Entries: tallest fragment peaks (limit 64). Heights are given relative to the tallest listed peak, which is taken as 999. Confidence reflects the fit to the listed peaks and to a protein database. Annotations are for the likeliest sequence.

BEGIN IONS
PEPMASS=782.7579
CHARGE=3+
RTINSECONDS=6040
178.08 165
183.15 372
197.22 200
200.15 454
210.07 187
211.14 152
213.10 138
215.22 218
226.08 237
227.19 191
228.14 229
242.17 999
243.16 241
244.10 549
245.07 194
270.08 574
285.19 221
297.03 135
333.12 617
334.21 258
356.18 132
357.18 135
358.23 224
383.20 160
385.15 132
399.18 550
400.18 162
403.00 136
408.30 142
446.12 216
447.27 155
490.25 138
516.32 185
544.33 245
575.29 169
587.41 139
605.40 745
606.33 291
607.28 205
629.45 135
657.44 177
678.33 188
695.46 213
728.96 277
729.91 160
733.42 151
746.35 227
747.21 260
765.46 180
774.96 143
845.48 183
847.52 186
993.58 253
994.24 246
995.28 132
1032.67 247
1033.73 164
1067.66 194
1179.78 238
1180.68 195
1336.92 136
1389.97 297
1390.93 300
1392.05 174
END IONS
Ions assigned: 242.17 (a_2); 605.40 (y_5); 270.08 (b_2); 399.18 (b_3); 244.10 (y_2); 200.15 (b_3++); 1390.93 (y_11 M+1); 1389.97 (y_11); 606.33 (y_5 M+1); 1032.67 (y_8); 1179.78 (y_9); 226.08 (y_2-H2O); 695.46 (y_11++); 1180.68 (y_9 M+1); 575.29 (b_10-H2O++); 1033.73 (y_8 M+1); 400.18 (b_3 M+1); 733.42 (y_6); 587.41 (y_5-H2O); 490.25 (y_4-H2O)
Peptide candidates:
* [+57.0215]-VLELC[+57.0215]GDLPIFWLKPTYPK, probability 0.75
* VLE[+57.0215]LC[+57.0215]GDLPIFWLKPTYPK, probability 0.10
Positional isomers that this scan does not fully resolve.

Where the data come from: Protein cleavage by trypsin. The data were collected using HCD fragmentation. Fragment tolerance: 0.5 m/z.